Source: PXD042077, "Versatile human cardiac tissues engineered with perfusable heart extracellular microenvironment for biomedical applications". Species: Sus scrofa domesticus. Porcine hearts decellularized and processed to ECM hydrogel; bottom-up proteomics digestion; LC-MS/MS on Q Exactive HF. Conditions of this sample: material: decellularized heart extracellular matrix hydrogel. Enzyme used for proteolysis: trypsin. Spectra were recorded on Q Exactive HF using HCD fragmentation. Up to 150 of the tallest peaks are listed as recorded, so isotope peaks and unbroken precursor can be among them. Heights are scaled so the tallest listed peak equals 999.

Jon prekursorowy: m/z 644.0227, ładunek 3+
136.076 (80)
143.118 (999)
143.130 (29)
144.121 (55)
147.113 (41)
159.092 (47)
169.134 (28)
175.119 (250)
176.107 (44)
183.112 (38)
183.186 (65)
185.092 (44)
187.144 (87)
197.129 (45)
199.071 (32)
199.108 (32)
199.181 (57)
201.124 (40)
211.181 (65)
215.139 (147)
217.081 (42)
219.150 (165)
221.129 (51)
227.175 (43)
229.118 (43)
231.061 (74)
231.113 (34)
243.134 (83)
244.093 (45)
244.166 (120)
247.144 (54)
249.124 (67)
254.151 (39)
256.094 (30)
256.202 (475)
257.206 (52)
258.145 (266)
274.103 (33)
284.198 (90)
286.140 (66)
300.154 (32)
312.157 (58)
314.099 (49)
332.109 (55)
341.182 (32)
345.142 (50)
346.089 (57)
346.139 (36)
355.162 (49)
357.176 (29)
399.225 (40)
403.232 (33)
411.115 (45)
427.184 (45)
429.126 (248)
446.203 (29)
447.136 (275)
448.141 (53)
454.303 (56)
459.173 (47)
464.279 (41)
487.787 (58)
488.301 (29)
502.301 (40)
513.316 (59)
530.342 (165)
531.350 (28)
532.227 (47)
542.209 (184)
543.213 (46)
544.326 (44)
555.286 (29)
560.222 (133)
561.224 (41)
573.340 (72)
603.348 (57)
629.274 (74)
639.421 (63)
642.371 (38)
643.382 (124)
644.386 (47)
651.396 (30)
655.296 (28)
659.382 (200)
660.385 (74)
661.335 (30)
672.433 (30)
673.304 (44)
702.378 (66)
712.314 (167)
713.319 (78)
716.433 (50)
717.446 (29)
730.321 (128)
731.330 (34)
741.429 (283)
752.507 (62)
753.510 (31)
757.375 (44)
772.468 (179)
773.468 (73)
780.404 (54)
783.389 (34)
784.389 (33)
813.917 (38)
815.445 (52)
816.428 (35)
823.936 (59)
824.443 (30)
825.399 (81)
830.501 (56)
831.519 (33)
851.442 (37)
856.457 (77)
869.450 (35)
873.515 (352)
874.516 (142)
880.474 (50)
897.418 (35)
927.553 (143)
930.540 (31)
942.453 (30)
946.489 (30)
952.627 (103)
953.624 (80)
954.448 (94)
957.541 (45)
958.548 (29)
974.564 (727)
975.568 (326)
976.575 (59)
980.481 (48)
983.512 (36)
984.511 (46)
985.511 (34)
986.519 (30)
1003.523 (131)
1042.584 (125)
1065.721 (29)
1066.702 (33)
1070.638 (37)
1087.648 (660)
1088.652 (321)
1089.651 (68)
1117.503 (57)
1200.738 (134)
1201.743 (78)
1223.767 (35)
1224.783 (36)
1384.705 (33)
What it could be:
1) [Carbamidomethyl]-ILDDDTIITTLENLKR | 0.90
Modified residues: carbamidomethylation on the N-terminus | Formula: C83H144N22O30 | Mass error: +2.3 ppm | Backbone bonds with an ion: 12 of 15 | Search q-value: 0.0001 | Residues the ladder does not order: N13-K15
Peaks accounted for: a(1) 143.118, a(1) isotope 144.121, y(1) 175.119, internal TI-CO 187.144, internal TI-H2O 197.129, internal DT-H2O 199.071, internal II-CO 199.181, internal LD-CO 201.124, internal TI 215.139, internal DT 217.081, internal II 227.175, internal LD 229.118, internal DD 231.061, internal LE 243.134, internal EN 244.093, a(2) 256.202, a(2) isotope 257.206, b(2) 284.198, internal DDT-H2O 314.099, internal DDT 332.109, internal DDD 346.089, internal LEN 357.176, b(3) 399.225, internal DDDT 447.136, internal DDDT isotope 448.141, internal LDDD 459.173, y(8)^2+ 487.787, y(4)-NH3 513.316, y(4) 530.342, y(4) isotope 531.350, y(9)^2+ 544.326, b(5) 629.274, y(11)^2+ 651.396, y(5) 659.382, y(5) isotope 660.385, b(6)-H2O 712.314, b(6)-H2O isotope 713.319, b(6) 730.321, b(6) isotope 731.330, y(6) 772.468, y(6) isotope 773.468, y(14)^2+ 823.936, y(14)^2+ isotope 824.443, b(7)-H2O 825.399, y(7) 873.515, y(7) isotope 874.516, y(15)^2+ 880.474, y(8)-NH3 957.541, y(8)-NH3 isotope 958.548, y(8) 974.564, y(8) isotope 975.568, y(8) 2nd isotope 976.575, y(9) 1087.648, y(9) isotope 1088.652, y(9) 2nd isotope 1089.651, y(10) 1200.738, y(10) isotope 1201.743